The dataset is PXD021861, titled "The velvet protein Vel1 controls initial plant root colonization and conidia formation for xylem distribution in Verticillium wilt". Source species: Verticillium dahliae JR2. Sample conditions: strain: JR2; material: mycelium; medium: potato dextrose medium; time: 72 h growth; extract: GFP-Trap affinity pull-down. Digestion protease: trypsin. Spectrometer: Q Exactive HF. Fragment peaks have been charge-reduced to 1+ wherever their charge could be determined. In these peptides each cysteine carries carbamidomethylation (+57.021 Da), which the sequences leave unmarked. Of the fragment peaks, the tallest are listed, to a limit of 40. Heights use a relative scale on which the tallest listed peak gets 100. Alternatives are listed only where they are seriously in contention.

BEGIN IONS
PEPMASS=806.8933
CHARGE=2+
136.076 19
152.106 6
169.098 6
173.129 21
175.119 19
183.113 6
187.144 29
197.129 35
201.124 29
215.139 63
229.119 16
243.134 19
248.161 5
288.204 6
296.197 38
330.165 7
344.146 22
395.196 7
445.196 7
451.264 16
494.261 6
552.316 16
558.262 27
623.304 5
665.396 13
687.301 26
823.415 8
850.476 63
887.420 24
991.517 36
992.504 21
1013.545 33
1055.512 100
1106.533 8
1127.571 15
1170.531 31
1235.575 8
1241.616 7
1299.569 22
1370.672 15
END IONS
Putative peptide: LTVEDPASIEYM[Oxidation]TK, confident, 99%
Elemental formula: C70H113N15O26S; Monoisotopic mass: 1611.7702 Da; Matched intensity: 69%; Bond coverage: 8 of 13; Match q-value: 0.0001; Source protein: Proteasome subunit alpha type (BJF96_g3158, A0A2J8D421); Location: 99-112; Species: Verticillium dahliae; Neutral mass: 1611.772 Da; Residues the ladder does not order: L1-T2, D5-A7, S8-I9, T13-K14
Interpreted peaks:
248.161  y2
395.196  y3
558.262  y4
687.301  y5
887.420  y7
1170.531  y10
1299.569  y11
215.139  b2
1055.512  b10
494.261  y4-CH4SO
623.304  y5-CH4SO
823.415  y7-CH4SO
1106.533  y10-CH4SO
1235.575  y11-CH4SO
197.129  b2-H2O
296.197  b3-H2O
187.144  a2
169.098  int. PA
173.129  int. TV-CO
183.113  int. TV-H2O
201.124  int. TV
229.119  int. VE
243.134  int. IE
330.165  int. TVE
344.146  int. VED
445.196  int. TVED
136.076  Y immonium